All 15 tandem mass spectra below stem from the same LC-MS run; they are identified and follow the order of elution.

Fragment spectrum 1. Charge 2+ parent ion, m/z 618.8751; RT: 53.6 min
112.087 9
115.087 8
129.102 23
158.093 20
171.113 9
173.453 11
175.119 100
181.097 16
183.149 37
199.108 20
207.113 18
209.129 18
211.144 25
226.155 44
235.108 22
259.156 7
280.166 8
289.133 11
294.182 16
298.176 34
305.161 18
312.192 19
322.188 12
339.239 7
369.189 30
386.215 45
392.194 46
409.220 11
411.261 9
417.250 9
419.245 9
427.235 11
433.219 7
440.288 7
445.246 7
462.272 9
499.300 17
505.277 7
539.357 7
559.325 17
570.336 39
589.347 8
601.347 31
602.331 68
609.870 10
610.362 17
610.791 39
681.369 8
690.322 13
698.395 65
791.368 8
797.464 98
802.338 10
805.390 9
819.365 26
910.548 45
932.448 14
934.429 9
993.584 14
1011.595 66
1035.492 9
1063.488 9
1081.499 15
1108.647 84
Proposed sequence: KPTIVQAIPNR
Assignment confidence: high, 99%
Explained peaks:
* 175.119 = y1
* 386.215 = y3
* 499.300 = y4
* 570.336 = y5
* 698.395 = y6
* 797.464 = y7
* 910.548 = y8
* 1011.595 = y9
* 1108.647 = y10
* 226.155 = b2
* 440.288 = b4
* 539.357 = b5
* 158.093 = y1-NH3
* 369.189 = y3-NH3
* 681.369 = y6-NH3
* 993.584 = y9-H2O
* 209.129 = b2-NH3
* 609.870 = precursor-H2O^2+
* 610.362 = precursor-NH3^2+
* 171.113 = int. PT-CO
* 181.097 = int. PT-H2O
* 183.149 = int. IP-CO
* 199.108 = int. PT
* 211.144 = int. IP
* 294.182 = int. PTI-H2O
* 312.192 = int. PTI
* 411.261 = int. PTIV
* 112.087 = imm. R-NH3

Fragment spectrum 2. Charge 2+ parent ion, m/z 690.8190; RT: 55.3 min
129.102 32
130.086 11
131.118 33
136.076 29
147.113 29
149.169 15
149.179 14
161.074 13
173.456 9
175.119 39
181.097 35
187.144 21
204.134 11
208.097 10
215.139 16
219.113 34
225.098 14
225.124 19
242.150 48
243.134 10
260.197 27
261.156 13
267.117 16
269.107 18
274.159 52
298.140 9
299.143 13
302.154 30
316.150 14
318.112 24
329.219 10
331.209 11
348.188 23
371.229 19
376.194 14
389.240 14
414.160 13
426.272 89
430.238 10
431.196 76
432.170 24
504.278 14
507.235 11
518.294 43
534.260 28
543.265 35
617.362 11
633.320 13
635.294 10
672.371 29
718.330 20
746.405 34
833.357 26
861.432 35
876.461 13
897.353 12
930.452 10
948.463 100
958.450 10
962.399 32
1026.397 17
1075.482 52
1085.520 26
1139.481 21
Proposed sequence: LQLEDM(+15.99)QMSNR
Assignment confidence: fairly high, 90%
Explained peaks:
* 175.119 = y1
* 376.194 = y3
* 507.235 = y4
* 635.294 = y5
* 897.353 = y7
* 1026.397 = y8
* 1139.481 = y9
* 242.150 = b2
* 718.330 = y6-CH4SO
* 833.357 = y7-CH4SO
* 962.399 = y8-CH4SO
* 1075.482 = y9-CH4SO
* 225.124 = b2-NH3
Further peaks fit a co-eluting peptide: YMHSDIDTLER/2 at m/z 690.32, with b3 432.170, y4 518.294, y5 633.320, y6 746.405, y7 861.432, y8 948.463, y9 1085.520

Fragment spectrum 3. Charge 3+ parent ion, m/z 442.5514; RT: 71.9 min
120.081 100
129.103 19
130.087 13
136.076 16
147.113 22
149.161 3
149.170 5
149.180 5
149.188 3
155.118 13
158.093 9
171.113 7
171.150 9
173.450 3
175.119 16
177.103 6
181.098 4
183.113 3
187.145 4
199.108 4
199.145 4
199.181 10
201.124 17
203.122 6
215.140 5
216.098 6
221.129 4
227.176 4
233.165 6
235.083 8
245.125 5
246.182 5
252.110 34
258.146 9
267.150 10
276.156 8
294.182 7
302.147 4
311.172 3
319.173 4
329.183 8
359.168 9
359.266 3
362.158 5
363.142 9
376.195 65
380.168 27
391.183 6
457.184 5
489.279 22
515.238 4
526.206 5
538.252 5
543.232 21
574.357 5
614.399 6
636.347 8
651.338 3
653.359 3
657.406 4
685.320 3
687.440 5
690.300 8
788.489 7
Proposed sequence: NHQYFFIGGSR
Assignment confidence: high, 99%
Explained peaks:
* 175.119 = y1
* 319.173 = y3
* 376.195 = y4
* 489.279 = y5
* 636.347 = y6
* 252.110 = b2
* 380.168 = b3
* 543.232 = b4
* 690.300 = b5
* 158.093 = y1-NH3
* 245.125 = y2-NH3
* 302.147 = y3-NH3
* 359.168 = y4-NH3
* 235.083 = b2-NH3
* 362.158 = b3-H2O
* 363.142 = b3-NH3
* 526.206 = b4-NH3
* 515.238 = a4
* 171.113 = int. IG
* 120.081 = imm. F
* 136.076 = imm. Y

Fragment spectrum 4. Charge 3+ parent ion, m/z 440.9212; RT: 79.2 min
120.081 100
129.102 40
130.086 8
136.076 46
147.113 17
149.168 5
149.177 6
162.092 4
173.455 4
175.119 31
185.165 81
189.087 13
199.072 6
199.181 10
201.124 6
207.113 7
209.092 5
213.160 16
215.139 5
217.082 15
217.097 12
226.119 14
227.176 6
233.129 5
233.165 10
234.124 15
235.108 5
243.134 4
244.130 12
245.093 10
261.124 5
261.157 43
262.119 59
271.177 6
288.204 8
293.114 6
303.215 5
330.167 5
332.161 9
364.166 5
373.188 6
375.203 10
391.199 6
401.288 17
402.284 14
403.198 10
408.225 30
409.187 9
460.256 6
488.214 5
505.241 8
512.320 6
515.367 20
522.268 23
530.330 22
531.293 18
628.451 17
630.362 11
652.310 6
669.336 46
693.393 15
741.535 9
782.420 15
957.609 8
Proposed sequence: FSESELLIVKR
Assignment confidence: high, 99%
Explained peaks:
* 175.119 = y1
* 303.215 = y2
* 402.284 = y3
* 515.367 = y4
* 628.451 = y5
* 741.535 = y6
* 957.609 = y8
* 235.108 = b2
* 217.097 = b2-H2O
* 207.113 = a2
* 330.167 = int. SEL
* 120.081 = imm. F

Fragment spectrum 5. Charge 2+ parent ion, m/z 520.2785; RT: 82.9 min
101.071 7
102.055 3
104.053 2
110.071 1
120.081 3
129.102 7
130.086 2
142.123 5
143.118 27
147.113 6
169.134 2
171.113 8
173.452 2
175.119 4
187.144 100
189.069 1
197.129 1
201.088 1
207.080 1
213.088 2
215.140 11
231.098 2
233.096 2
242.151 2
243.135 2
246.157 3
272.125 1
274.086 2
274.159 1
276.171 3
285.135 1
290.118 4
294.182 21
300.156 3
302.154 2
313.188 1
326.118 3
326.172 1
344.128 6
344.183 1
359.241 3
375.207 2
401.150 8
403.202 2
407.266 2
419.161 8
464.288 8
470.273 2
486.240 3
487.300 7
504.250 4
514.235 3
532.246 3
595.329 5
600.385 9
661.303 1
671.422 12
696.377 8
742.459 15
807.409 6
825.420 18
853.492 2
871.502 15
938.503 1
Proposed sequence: TIETMGIFK
Assignment confidence: high, 99%
Explained peaks:
* 147.113 = y1
* 294.182 = y2
* 407.266 = y3
* 464.288 = y4
* 595.329 = y5
* 696.377 = y6
* 825.420 = y7
* 938.503 = y8
* 215.140 = b2
* 344.183 = b3
* 129.102 = y1-H2O
* 130.086 = y1-NH3
* 276.171 = y2-H2O
* 807.409 = y7-H2O
* 197.129 = b2-H2O
* 326.172 = b3-H2O
* 187.144 = a2
* 143.118 = int. GI-CO
* 171.113 = int. GI
* 189.069 = int. MG
* 213.088 = int. ET-H2O
* 231.098 = int. ET
* 233.096 = int. TM
* 243.135 = int. IE
* 290.118 = int. TMG
* 302.154 = int. MGI
* 403.202 = int. TMGI
* 419.161 = int. ETMG
* 102.055 = imm. E
* 104.053 = imm. M
* 120.081 = imm. F

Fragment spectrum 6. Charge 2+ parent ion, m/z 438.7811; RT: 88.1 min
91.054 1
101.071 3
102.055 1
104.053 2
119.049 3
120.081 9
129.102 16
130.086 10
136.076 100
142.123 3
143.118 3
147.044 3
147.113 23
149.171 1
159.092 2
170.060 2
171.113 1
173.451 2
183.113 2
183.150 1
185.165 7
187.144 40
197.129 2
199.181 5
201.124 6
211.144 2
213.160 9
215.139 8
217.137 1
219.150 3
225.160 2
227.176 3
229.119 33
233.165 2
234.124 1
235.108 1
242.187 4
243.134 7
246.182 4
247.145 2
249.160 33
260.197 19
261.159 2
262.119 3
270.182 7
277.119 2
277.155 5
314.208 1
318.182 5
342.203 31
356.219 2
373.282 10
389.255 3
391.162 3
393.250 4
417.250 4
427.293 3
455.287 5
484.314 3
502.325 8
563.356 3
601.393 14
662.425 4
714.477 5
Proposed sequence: TIVGIFVK
Assignment confidence: high, 99%
Explained peaks:
* 147.113 = y1
* 246.182 = y2
* 393.250 = y3
* 563.356 = y5
* 662.425 = y6
* 215.139 = b2
* 314.208 = b3
* 484.314 = b5
* 129.102 = y1-H2O
* 130.086 = y1-NH3
* 197.129 = b2-H2O
* 187.144 = a2
* 270.182 = int. IVG
* 318.182 = int. GIF
* 417.250 = int. VGIF
* 120.081 = imm. F

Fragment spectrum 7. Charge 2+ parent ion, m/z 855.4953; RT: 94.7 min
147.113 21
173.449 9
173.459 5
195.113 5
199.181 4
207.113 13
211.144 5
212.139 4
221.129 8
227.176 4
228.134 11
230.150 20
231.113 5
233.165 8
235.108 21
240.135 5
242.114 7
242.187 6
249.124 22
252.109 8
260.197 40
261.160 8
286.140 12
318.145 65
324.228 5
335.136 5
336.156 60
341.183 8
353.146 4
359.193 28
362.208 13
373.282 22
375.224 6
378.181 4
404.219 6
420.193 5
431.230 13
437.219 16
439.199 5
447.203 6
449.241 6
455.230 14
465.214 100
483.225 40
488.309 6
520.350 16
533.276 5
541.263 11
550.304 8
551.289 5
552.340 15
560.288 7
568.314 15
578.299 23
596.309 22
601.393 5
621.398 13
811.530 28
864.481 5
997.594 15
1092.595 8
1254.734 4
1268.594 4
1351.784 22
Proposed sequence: TKEPGSLGEPLLLDIK
Assignment confidence: fairly high, 90%
Explained peaks:
* 147.113 = y1
* 260.197 = y2
* 375.224 = y3
* 488.309 = y4
* 601.393 = y5
* 811.530 = y7
* 997.594 = y9
* 1254.734 = y12
* 1351.784 = y13
* 230.150 = b2
* 359.193 = b3
* 242.187 = y2-H2O
* 212.139 = b2-H2O
* 341.183 = b3-H2O
* 242.114 = int. PGS
* 324.228 = int. PLL
* 541.263 = int. PGSLGE
* 552.340 = int. PLLLD

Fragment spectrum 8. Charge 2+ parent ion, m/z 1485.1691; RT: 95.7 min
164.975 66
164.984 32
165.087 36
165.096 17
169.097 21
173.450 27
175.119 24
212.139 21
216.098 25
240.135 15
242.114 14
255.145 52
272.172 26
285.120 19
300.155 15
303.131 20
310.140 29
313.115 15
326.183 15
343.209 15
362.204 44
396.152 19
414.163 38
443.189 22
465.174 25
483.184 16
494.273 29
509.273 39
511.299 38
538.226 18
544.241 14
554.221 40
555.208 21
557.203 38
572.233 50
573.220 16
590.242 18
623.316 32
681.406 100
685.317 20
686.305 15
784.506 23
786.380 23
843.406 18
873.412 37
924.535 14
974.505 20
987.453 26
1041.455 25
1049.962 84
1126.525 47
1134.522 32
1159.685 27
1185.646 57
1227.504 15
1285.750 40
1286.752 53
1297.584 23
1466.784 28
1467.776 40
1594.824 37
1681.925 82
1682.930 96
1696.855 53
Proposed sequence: ESNTSALPAPPDGGNTYYFNSYNFGGTK
Assignment confidence: fairly high, 90%
Explained peaks:
* 362.204 = y4
* 509.273 = y5
* 623.316 = y6
* 786.380 = y7
* 873.412 = y8
* 987.453 = y9
* 1134.522 = y10
* 1297.584 = y11
* 1049.962 = y19^2+
* 590.242 = b6
* 1041.455 = y19-NH3^2+
* 313.115 = b3-H2O
* 414.163 = b4-H2O
* 572.233 = b6-H2O
* 573.220 = b6-NH3
* 685.317 = b7-H2O
* 686.305 = b7-NH3
* 303.131 = a3
* 216.098 = int. GGT
* 310.140 = int. PPD
* 538.226 = int. PPDGGN

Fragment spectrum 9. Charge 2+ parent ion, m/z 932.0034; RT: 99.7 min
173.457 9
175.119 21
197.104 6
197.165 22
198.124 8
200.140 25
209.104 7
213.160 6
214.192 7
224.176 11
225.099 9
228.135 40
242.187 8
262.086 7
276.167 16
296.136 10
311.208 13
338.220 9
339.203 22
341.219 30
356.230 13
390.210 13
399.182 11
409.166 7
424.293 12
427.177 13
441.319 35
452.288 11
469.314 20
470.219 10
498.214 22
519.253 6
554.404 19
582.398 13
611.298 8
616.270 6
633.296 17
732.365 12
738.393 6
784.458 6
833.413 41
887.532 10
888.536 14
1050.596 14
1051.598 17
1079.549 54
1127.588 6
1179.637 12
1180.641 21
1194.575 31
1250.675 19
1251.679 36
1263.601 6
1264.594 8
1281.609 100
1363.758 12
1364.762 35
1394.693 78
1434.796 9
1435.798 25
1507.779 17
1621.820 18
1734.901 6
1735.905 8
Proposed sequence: KLNILSDFVTVNENTR
Assignment confidence: high, 99%
Explained peaks:
* 175.119 = y1
* 276.167 = y2
* 390.210 = y3
* 519.253 = y4
* 633.296 = y5
* 732.365 = y6
* 833.413 = y7
* 1079.549 = y9
* 1194.575 = y10
* 1281.609 = y11
* 1394.693 = y12
* 1507.779 = y13
* 1621.820 = y14
* 1734.901 = y15
* 242.187 = b2
* 356.230 = b3
* 469.314 = b4
* 582.398 = b5
* 784.458 = b7
* 616.270 = y5-NH3
* 1263.601 = y11-H2O
* 224.176 = b2-H2O
* 338.220 = b3-H2O
* 339.203 = b3-NH3
* 452.288 = b4-NH3
* 214.192 = a2
* 441.319 = a4
* 554.404 = a5
* 200.140 = int. LN-CO
* 228.135 = int. LN
* 341.219 = int. LNI
* 1264.594 = y11-H2O isotope
* 1735.905 = y15 isotope
Further peaks fit a co-eluting peptide: AMSHALAEYGATLVLASR/2 at m/z 930.99, with b4 427.177, b5 498.214, b6 611.298, y9 887.532, y10 1050.596, y11 1179.637, y12 1250.675, y13 1363.758, y14 1434.796

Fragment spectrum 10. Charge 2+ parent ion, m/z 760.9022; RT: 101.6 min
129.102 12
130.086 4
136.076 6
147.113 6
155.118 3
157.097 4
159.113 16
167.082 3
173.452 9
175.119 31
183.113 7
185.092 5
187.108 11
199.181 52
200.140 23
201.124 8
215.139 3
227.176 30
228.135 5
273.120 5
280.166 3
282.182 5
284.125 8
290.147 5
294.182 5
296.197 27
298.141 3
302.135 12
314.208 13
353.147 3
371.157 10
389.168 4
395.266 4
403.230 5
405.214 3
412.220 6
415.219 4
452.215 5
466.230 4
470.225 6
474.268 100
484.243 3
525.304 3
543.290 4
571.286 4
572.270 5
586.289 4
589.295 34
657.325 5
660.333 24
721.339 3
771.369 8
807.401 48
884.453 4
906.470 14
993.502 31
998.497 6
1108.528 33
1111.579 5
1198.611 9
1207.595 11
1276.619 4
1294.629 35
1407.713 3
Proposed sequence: ILSVDSVFADAIDR
Assignment confidence: high, 99%
Explained peaks:
* 175.119 = y1
* 290.147 = y2
* 403.230 = y3
* 474.268 = y4
* 589.295 = y5
* 660.333 = y6
* 807.401 = y7
* 906.470 = y8
* 993.502 = y9
* 1108.528 = y10
* 1207.595 = y11
* 1294.629 = y12
* 1407.713 = y13
* 227.176 = b2
* 314.208 = b3
* 273.120 = y2-NH3
* 571.286 = y5-H2O
* 572.270 = y5-NH3
* 1276.619 = y12-H2O
* 296.197 = b3-H2O
* 395.266 = b4-H2O
* 199.181 = a2
* 159.113 = int. SV-CO
* 183.113 = int. LS-H2O
* 187.108 = int. SV
* 201.124 = int. LS
* 284.125 = int. SVD-H2O
* 302.135 = int. SVD
* 389.168 = int. SVDS
* 405.214 = int. SVFA
* 415.219 = int. LSVD
Further peaks fit a co-eluting peptide: NLPSLNINAYEFK/2 at m/z 761.90, with y1 147.113, b2 228.135, y2 294.182, b4 412.220, b5 525.304, y4 586.289, y5 657.325, y6 771.369, y7 884.453, y8 998.497, y9 1111.579, y10 1198.611

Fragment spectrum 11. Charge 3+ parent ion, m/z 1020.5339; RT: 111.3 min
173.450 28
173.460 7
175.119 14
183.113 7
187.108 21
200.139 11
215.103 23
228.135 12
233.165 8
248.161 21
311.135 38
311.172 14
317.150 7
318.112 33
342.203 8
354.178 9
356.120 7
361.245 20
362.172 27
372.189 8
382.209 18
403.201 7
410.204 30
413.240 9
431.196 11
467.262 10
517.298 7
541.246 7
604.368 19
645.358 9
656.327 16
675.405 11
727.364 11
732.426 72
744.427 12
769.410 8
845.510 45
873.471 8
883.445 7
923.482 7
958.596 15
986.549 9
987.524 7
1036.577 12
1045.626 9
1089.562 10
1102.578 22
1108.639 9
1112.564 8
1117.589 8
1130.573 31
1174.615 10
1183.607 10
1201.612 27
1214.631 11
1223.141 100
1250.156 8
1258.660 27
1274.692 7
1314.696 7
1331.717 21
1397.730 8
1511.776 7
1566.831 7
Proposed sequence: AMDLLAPGIGEIIGGSQREDNYELLTKR
Assignment confidence: fairly high, 90%
Explained peaks:
* 175.119 = y1
* 1036.577 = y8
* 883.445 = y15^2+
* 1089.562 = y19^2+
* 1174.615 = y21^2+
* 1223.141 = y22^2+
* 1258.660 = y23^2+
* 318.112 = b3
* 431.196 = b4
* 987.524 = y17-H2O^2+
* 1214.631 = y22-NH3^2+
* 1250.156 = y23-NH3^2+
* 403.201 = a4
* 228.135 = int. GIG
* 342.203 = int. DLL
* 413.240 = int. DLLA

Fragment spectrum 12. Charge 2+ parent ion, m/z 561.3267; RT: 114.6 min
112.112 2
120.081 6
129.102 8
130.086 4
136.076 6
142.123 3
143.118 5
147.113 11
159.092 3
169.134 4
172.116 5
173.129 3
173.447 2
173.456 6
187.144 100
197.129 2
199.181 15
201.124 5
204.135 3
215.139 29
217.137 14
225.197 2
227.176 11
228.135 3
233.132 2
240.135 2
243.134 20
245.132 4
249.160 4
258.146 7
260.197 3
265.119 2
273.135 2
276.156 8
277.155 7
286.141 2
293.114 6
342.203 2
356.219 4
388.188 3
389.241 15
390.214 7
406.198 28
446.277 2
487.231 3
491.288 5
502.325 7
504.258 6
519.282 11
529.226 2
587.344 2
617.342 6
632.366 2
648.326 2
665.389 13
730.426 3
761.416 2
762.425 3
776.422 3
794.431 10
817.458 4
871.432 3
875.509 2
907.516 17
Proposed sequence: TLLEYLLEK
Assignment confidence: high, 99%
Explained peaks:
* 147.113 = y1
* 276.156 = y2
* 389.241 = y3
* 502.325 = y4
* 665.389 = y5
* 794.431 = y6
* 907.516 = y7
* 215.139 = b2
* 129.102 = y1-H2O
* 130.086 = y1-NH3
* 258.146 = y2-H2O
* 776.422 = y6-H2O
* 197.129 = b2-H2O
* 187.144 = a2
* 199.181 = int. LL-CO
* 227.176 = int. LL
* 243.134 = int. LE
* 249.160 = int. YL-CO
* 265.119 = int. EY-CO
* 277.155 = int. YL
* 293.114 = int. EY
* 356.219 = int. LLE
* 388.188 = int. LEY-H2O
* 406.198 = int. LEY
* 519.282 = int. LLEY
* 136.076 = imm. Y

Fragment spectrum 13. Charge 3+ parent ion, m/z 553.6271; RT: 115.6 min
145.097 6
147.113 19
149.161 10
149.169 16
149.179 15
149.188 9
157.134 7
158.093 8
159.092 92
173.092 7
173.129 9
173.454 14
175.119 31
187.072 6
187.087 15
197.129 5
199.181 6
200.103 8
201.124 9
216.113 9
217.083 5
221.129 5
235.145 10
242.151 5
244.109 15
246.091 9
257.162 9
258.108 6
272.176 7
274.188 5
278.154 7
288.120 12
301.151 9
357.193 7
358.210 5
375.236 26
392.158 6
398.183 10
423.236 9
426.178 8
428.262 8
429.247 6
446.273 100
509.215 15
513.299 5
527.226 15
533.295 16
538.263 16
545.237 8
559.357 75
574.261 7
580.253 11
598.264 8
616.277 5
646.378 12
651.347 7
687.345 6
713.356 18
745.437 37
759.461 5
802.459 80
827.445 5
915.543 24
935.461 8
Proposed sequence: EGAWTAQLGWIATVR
Assignment confidence: high, 99%
Explained peaks:
* 175.119 = y1
* 274.188 = y2
* 375.236 = y3
* 446.273 = y4
* 559.357 = y5
* 745.437 = y6
* 802.459 = y7
* 915.543 = y8
* 187.072 = b2
* 258.108 = b3
* 545.237 = b5
* 616.277 = b6
* 158.093 = y1-NH3
* 257.162 = y2-NH3
* 358.210 = y3-NH3
* 428.262 = y4-H2O
* 429.247 = y4-NH3
* 513.299 = y9-H2O^2+
* 426.178 = b4-H2O
* 527.226 = b5-H2O
* 598.264 = b6-H2O
* 145.097 = int. TA-CO
* 173.092 = int. TA
* 173.129 = int. TV-CO
* 200.103 = int. AQ
* 201.124 = int. TV
* 216.113 = int. GW-CO
* 242.151 = int. QL
* 244.109 = int. GW
* 301.151 = int. TAQ
* 357.193 = int. LGW
* 159.092 = imm. W

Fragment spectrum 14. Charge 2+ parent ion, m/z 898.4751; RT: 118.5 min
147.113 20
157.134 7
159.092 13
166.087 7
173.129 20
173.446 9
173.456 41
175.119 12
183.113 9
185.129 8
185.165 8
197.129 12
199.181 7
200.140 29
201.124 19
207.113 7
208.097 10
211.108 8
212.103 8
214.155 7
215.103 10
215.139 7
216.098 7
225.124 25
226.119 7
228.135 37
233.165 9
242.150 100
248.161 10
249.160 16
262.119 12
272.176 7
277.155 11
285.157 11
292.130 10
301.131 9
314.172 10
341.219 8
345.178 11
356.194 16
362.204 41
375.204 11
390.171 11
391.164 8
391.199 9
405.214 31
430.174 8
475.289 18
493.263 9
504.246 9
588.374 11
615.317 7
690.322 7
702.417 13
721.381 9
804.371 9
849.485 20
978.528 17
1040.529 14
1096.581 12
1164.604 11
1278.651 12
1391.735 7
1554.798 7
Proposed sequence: LQYLNWEFNLINTK
Assignment confidence: high, 99%
Explained peaks:
* 147.113 = y1
* 248.161 = y2
* 362.204 = y3
* 475.289 = y4
* 588.374 = y5
* 702.417 = y6
* 849.485 = y7
* 978.528 = y8
* 1164.604 = y9
* 1278.651 = y10
* 1391.735 = y11
* 1554.798 = y12
* 242.150 = b2
* 405.214 = b3
* 345.178 = y3-NH3
* 225.124 = b2-NH3
* 615.317 = b5-NH3
* 214.155 = a2
* 200.140 = int. LN-CO
* 216.098 = int. NT
* 228.135 = int. LN
* 249.160 = int. YL-CO
* 262.119 = int. FN
* 277.155 = int. YL
* 292.130 = int. QY
* 301.131 = int. NW
* 341.219 = int. NLI
* 375.204 = int. FNL
* 391.164 = int. EFN
* 391.199 = int. YLN
* 430.174 = int. NWE
* 504.246 = int. EFNL
* 159.092 = imm. W

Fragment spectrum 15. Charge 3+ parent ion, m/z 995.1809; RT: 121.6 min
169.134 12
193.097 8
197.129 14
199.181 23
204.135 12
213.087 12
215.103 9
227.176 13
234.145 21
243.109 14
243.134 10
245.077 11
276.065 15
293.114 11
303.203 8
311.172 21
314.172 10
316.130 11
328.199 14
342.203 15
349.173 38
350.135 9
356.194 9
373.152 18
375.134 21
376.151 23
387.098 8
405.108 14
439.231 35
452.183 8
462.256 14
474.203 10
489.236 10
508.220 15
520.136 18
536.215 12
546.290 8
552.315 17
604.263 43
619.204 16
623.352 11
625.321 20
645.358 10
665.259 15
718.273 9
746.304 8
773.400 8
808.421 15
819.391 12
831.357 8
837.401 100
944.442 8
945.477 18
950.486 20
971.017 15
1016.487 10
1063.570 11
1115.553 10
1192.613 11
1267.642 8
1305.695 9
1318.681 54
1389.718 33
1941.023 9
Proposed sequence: LLDEC(+57.02)DVVVPVNQIAPYLHYVNEVGK
Assignment confidence: high, 99%
Explained peaks:
* 204.135 = y2
* 303.203 = y3
* 546.290 = y5
* 645.358 = y6
* 808.421 = y7
* 945.477 = y8
* 1318.681 = y11
* 1389.718 = y12
* 1941.023 = y17
* 971.017 = y17^2+
* 227.176 = b2
* 342.203 = b3
* 746.304 = b6
* 944.442 = b8
* 1267.642 = b22-H2O^2+
* 199.181 = a2
* 311.172 = int. PVN
* 314.172 = int. DVV
* 356.194 = int. NQI
* 375.134 = int. C(+57.02)DV
* 387.098 = int. DEC(+57.02)-H2O
* 405.108 = int. DEC(+57.02)
* 439.231 = int. PVNQ
* 474.203 = int. C(+57.02)DVV
* 520.136 = int. DEC(+57.02)D
* 552.315 = int. PVNQI
* 623.352 = int. PVNQIA
* 773.400 = int. PYLHYV

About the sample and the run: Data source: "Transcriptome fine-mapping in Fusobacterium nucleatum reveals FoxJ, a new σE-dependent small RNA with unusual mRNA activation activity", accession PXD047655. Source species: Fusobacterium nucleatum subsp. nucleatum ATCC 23726. Conditions of this sample: strain: ATCC 23726; material: cells; genome: NZ_CP028109.1. Protein digestion was performed with trypsin. The fragmentation method was HCD, and the measurements were made on Orbitrap Fusion.